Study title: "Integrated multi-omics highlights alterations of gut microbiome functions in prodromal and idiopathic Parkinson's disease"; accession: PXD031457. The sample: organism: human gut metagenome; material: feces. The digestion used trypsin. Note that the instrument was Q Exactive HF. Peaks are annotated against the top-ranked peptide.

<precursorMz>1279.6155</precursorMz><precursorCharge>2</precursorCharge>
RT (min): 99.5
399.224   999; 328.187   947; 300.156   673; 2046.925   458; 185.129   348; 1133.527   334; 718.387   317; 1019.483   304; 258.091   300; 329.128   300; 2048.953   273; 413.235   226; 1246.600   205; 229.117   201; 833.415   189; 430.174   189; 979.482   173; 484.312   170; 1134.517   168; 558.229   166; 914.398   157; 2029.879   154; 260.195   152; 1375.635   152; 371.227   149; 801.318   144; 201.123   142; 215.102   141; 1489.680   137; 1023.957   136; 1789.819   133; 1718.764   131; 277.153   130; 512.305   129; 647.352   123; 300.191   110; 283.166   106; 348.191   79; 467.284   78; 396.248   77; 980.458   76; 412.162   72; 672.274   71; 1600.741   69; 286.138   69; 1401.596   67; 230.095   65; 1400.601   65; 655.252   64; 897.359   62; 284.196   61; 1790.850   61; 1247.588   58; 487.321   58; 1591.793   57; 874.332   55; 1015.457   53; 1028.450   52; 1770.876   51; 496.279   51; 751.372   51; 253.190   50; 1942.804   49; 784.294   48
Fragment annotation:
260.195 y(2)+
487.321 y(4)+
647.352 y(5)+
718.387 y(6)+
833.415 y(7)+
1019.483 y(9)+
1133.527 y(10)+
1246.600 y(11)+
1375.635 y(12)+
1489.680 y(13)+
1718.764 y(15)+
1789.819 y(16)+
2046.925 y(18)+
1023.957 y(18)++
215.102 b(2)+
328.187 b(3)+
399.224 b(4)+
512.305 b(5)+
1600.741 y(14)-NH3+
2029.879 y(18)-NH3+
1015.457 y(18)-NH3++
751.372 b(7)-H2O+
300.191 a(3)+
371.227 a(4)+
484.312 a(5)+
185.129 internal IA
201.123 internal DI-CO
229.117 internal DI
230.095 internal PC(+57.02)-CO
258.091 internal PC(+57.02)
300.156 internal DIA
329.128 internal PC(+57.02)A
413.235 internal DIAL
430.174 internal PC(+57.02)AT
558.229 internal PC(+57.02)ATQ
672.274 internal PC(+57.02)ATQN
Candidate: VDIALPC(+57.02)ATQNELNGEDAC(+57.02)NLIK (0.99)
Modifications: carbamidomethylation on C7 and carbamidomethylation on C19
Elemental formula: C106H176N30O39S2
Calculated mass: 2557.2152 Da
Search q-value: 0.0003
Measured neutral mass: 2557.216 Da